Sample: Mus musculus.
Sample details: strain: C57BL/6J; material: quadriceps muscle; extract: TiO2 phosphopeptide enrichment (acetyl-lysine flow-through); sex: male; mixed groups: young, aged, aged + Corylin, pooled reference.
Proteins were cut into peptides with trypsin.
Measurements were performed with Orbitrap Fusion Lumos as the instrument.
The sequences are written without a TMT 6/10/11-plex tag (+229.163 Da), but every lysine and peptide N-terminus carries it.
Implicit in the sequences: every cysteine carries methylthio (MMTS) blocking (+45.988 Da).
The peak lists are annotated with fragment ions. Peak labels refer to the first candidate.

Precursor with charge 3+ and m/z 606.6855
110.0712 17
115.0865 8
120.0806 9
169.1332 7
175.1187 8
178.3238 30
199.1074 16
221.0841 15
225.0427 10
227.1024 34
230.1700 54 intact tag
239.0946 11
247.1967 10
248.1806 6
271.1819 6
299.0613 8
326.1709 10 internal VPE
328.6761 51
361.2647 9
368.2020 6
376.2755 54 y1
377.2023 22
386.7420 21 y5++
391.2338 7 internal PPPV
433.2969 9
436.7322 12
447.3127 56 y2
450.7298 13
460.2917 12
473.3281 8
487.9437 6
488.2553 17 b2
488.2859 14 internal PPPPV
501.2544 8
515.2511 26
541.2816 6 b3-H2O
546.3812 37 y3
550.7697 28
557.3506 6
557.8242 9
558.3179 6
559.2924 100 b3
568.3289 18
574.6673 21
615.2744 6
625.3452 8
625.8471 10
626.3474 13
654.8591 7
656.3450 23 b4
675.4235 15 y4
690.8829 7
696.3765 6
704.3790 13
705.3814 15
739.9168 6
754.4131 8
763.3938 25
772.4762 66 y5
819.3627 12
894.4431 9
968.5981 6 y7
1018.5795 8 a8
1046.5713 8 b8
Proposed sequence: EEAPPPPVPEVAK - confident
Modified residues: only the fixed ones | Chemical formula: C78[13C]8H138N16[15N]2O24 | Precursor error: +0.3 ppm | Intensity explained: 45% | Bonds covered: 9 of 12 | From protein: Titin (Ttn, E9Q8N1) | Observed mass: 1817.035 Da | Order taken from the database: E1-E2, P7-V8